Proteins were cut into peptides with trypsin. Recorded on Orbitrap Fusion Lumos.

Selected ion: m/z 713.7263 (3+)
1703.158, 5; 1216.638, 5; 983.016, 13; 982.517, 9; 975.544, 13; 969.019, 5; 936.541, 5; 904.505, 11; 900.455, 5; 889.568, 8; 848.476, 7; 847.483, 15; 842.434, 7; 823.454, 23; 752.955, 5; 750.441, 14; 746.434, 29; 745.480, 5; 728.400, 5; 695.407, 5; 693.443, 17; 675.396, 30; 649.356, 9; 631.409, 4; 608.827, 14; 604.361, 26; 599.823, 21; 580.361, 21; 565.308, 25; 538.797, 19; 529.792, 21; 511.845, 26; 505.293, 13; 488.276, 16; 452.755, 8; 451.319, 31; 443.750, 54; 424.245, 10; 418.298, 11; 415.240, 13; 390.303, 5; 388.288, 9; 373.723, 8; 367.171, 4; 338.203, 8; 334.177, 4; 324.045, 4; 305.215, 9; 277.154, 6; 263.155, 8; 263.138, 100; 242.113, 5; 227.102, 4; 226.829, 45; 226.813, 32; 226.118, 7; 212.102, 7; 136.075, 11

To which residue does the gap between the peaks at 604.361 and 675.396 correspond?
The difference is 71.035, which corresponds to alanine (A), residue mass 71.037.

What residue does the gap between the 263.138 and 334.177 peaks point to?
Subtraction gives 71.039, which matches the residue mass of alanine (A) (71.037).

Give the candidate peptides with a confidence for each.
(tmtpro)-EAVAATGATASVIYVPAPF (prob. 99%)

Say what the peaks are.
263.138 → y2
334.177 → y3
505.293 → b2
604.361 → b3
675.396 → b4
746.434 → b5
847.483 → b6
904.505 → b7
975.544 → b8
1216.638 → b11-18
136.075 → imm. Y
305.215 → intact tag

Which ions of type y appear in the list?
y2 and y3.

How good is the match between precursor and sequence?
Calculated m/z 713.7267 implies an error of -0.6 ppm.